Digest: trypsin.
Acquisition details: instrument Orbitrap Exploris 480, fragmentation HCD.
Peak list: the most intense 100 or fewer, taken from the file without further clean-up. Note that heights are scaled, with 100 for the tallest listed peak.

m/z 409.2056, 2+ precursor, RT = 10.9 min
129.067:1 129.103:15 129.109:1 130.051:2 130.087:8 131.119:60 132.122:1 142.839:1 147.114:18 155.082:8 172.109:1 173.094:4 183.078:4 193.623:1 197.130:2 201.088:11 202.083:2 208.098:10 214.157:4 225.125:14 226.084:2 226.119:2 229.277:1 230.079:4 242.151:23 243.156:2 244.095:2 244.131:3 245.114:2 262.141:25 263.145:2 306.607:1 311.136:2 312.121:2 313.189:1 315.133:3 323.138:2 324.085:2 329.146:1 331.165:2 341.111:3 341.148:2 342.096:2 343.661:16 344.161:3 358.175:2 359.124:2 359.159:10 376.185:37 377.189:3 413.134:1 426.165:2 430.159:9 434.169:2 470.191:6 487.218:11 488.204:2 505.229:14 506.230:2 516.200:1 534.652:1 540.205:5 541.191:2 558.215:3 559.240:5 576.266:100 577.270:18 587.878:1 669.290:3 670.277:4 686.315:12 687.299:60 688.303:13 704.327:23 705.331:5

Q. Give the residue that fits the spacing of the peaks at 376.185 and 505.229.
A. The separation is 129.044, consistent with glutamate (E) at residue mass 129.043.

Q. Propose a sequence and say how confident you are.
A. LQAENDK - confident, 99%

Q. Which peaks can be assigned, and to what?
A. 129.103 = y1-18; 130.087 = y1-17; 147.114 = y1; 173.094 = internal AE-28; 183.078 = internal AE-18; 201.088 = internal AE; 202.083 = internal ND-28; 214.157 = a2; 225.125 = b2-17; 226.084 = internal EN-18; 230.079 = internal ND; 242.151 = b2; 243.156 = b2 iso1; 244.095 = internal EN; 244.131 = y2-18; 245.114 = y2-17; 262.141 = y2; 263.145 = y2 iso1; 311.136 = internal QAE-18; 313.189 = b3; 315.133 = internal AEN; 329.146 = internal QAE; 341.111 = internal END-18; 343.661 = y6-18(2+); 344.161 = y6-18(2+) iso1; 358.175 = y3-18; 359.124 = internal END; 359.159 = y3-17; 376.185 = y3; 377.189 = y3 iso1; 430.159 = internal AEND; 487.218 = y4-18; 488.204 = y4-17; 505.229 = y4; 506.230 = y4 iso1; 559.240 = y5-17; 576.266 = y5; 577.270 = y5 iso1; 686.315 = y6-18; 687.299 = y6-17; 688.303 = y6-17 iso1; 704.327 = y6; 705.331 = y6 iso1

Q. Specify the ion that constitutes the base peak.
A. m/z 576.266: y5, the last 5 residues (AENDK), charge 1+.

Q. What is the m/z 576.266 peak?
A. For m/z 576.266, the assignment is y5: the last 5 residues (AENDK), charge 1+.